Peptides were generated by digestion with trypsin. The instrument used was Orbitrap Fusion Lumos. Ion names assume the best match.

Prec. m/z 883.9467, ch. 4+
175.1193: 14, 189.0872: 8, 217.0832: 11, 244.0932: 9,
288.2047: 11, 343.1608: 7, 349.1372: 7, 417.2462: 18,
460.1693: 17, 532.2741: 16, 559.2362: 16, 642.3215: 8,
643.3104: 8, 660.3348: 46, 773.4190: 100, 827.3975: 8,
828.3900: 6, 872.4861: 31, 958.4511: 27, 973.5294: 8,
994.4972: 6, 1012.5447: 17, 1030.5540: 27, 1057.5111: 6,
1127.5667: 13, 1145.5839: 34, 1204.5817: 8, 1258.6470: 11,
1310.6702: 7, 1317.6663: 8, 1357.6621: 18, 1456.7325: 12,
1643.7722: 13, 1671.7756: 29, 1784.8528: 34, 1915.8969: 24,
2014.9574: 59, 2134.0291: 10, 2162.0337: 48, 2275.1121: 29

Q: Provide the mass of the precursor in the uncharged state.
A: That works out to 3531.758 Da: (m/z − 1.00728) × 4.

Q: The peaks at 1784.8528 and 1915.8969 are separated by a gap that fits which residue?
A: Between the peaks lies a gap of 131.0441, matching methionine (M), for which the residue mass is 131.0405.

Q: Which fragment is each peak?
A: 175.1193: y1 +R, 288.2047: y2 +L, 417.2462: y3 +E, 532.2741: y4 +D, 660.3348: y5 +Q, 773.4190: y6 +I, 872.4861: y7 +V, 973.5294: y8 +T, 1030.5540: y9 +G, 1145.5839: y10 +D, 217.0832: b2 +SE, 460.1693: b4 +DQ, 559.2362: b5 +V, 958.4511: b9, 1671.7756: b15, 1784.8528: b16 +I, 1915.8969: b17 +M, 2014.9574: b18 +V, 2162.0337: b19 +F, 2275.1121: b20 +L, 642.3215: y5-H2O, 643.3104: y5-NH3, 1012.5447: y9-H2O, 1127.5667: y10-H2O, 189.0872: a2, 1643.7722: a15, 2134.0291: a19, 244.0932: internal-DQ, 343.1608: internal-DQV

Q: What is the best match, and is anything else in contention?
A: SEDQVVDGKPQYSTHIMVFLIDGTVIQDELR (99%)

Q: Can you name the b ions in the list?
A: b2, b4, b5, b9, b15, b16, b17, b18, b19 and b20.